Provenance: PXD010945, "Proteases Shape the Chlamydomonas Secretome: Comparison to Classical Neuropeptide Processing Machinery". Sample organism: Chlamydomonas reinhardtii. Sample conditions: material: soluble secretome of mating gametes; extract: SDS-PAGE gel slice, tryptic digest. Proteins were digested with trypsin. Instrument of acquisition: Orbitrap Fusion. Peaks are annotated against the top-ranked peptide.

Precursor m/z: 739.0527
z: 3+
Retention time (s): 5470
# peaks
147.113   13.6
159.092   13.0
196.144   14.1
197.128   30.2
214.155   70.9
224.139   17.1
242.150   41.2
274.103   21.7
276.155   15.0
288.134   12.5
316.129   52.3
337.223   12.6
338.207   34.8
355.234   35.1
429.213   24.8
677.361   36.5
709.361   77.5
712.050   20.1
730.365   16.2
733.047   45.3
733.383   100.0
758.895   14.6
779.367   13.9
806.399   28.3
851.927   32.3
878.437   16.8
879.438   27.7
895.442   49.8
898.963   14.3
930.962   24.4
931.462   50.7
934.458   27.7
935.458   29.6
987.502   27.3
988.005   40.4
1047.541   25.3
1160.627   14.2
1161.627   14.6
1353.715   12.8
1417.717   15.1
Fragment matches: 147.113 y1; 197.128 VP internal; 214.155 a2; 224.139 b2-H2O; 242.150 b2; 274.103 SGE internal; 276.155 y2; 337.223 b3-H2O; 338.207 b3-NH3; 355.234 b3; 677.361 y12-CH4SO^2; 709.361 y12^2; 733.047 p-H2O^3; 733.383 p-NH3^3; 758.895 y13^2; 851.927 y15^2; 895.442 y16^2; 898.963 y17-CH4SO^2; 930.962 y17^2; 931.462 y17^2 13C; 987.502 y18^2; 988.005 y18^2 13C; 1353.715 y12-CH4SO; 1417.717 y12
Putative IDs:
1. QLLASGEVPGVHM[+15.9949]YTLNLEK: 0.90
Matched intensity: 70%; Cleavages seen: 8 of 19; Observed mass: 2214.136 Da